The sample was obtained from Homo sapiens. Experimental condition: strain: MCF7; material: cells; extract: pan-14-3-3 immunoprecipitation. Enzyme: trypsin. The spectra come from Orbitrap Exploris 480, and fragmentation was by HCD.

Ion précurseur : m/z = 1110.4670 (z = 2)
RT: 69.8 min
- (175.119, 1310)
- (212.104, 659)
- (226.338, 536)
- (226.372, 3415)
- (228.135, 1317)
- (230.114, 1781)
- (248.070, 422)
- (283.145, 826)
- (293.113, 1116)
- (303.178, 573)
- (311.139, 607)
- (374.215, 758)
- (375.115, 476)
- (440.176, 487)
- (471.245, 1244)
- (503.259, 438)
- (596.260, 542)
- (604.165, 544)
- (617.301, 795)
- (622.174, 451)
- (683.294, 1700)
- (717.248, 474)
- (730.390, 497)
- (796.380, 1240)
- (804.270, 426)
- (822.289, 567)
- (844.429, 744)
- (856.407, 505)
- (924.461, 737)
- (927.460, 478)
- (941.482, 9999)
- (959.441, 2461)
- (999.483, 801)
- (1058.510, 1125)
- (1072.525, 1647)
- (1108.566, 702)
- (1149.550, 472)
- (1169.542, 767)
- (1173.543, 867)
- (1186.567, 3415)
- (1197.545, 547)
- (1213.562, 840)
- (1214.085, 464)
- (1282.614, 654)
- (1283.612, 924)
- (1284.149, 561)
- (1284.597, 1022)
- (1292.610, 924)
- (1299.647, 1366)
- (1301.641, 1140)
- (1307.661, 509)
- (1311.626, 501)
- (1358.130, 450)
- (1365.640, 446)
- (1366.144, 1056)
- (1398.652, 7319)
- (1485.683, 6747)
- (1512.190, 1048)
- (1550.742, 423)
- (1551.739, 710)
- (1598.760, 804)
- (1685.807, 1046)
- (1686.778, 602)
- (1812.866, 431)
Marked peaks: y1 +R = 175.12, y4 +NFC[Carbamidomethyl] = 596.26, y5 +S = 683.29, y6 +L = 796.38, y7 +Y = 959.44, y8 +V = 1058.51, y9 +D = 1173.54, y11 +PQ = 1398.65, y12 +S = 1485.68, y13 +I = 1598.76, y14 +S = 1685.81, b4 = 375.12, b6 +C[Carbamidomethyl]S = 622.17, b8 +IS = 822.29, b6-H2O = 604.17, b7-H2O = 717.25
Best hit: DGDSC[Carbamidomethyl]SISPQDVYLSNFC[Carbamidomethyl]R - 0.99
PTMs: carbamidomethylation on C5 and carbamidomethylation on C18 | Calculated mass: 2218.9259 Da | Mass error: -2.9 ppm | Explained intensity: 35% | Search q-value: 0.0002 | From protein: Unconventional myosin-Vb (MYO5B, Q9ULV0) | Location: 345-363 | Organism: Homo sapiens | Precursor neutral mass: 2218.919 Da | Order not shown by the fragments: D1-S4, P9-Q10, N16-C18